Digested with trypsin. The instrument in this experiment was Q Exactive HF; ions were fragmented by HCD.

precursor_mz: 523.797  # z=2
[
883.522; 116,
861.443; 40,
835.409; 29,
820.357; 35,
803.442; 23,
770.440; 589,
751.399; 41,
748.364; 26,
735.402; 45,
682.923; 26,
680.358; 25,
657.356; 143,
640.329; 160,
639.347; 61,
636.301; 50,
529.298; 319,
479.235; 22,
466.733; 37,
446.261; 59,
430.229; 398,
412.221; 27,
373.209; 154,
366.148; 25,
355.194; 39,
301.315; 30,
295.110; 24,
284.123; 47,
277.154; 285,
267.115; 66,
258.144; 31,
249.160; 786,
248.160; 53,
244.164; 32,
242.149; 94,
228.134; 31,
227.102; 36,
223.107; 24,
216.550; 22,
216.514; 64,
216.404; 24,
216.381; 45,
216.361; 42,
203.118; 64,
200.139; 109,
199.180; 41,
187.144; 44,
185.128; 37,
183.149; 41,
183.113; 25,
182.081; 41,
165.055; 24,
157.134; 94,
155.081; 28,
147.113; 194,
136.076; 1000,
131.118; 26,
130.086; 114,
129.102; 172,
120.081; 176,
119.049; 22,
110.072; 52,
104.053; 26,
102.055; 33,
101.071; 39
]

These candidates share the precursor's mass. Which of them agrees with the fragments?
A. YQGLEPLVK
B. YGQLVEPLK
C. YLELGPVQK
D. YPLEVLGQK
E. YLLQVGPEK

Select E (YLLQVGPEK). b and y ions with a match: 2 for A, 2 for B, 4 for C, 2 for D and 8 for E.

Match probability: 99%
Peak annotations: Y immonium = 136.076, a2 = 249.160, y7 = 770.440, y4 = 430.229, y5 = 529.298, b2 = 277.154, y1 = 147.113, y1-18 = 129.102, y6-17 = 640.329, y3 = 373.209, y6 = 657.356, y8 = 883.522, y1-17 = 130.086, QV-28 internal = 200.139, LQ internal = 242.149, y6-18 = 639.347, GPE internal = 284.123, Q immonium = 101.071, y3-18 = 355.194, PE internal = 227.102, E immonium = 102.055, y2-18 = 258.144, QV internal = 228.134, GP internal = 155.081, y4-18 = 412.221